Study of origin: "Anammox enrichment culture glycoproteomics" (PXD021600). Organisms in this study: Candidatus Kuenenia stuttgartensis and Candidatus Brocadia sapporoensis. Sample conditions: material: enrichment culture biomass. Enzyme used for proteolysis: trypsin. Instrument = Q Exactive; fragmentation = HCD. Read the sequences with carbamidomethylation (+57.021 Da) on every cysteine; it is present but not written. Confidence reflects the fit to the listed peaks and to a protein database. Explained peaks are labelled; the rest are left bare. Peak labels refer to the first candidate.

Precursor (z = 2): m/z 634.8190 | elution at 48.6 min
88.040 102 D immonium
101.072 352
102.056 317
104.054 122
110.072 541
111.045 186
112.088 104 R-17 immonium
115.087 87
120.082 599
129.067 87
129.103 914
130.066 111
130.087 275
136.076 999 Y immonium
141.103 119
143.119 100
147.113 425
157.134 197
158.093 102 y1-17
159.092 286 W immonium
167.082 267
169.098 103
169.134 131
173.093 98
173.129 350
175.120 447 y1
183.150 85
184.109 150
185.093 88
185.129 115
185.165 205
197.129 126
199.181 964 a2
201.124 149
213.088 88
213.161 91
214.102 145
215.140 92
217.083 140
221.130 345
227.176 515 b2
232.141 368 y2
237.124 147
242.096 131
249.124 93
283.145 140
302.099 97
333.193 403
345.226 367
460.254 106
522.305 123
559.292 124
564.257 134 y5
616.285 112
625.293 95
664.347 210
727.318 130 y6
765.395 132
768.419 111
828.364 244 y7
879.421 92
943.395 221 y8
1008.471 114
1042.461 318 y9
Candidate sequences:
  IIVDTYGGW(+31.99)GR (highly likely)
Precursor mass error: +3.0 ppm | Share of listed intensity explained: 33% | Neutral mass: 1267.623 Da | Residues whose order the peaks leave open: G7-W9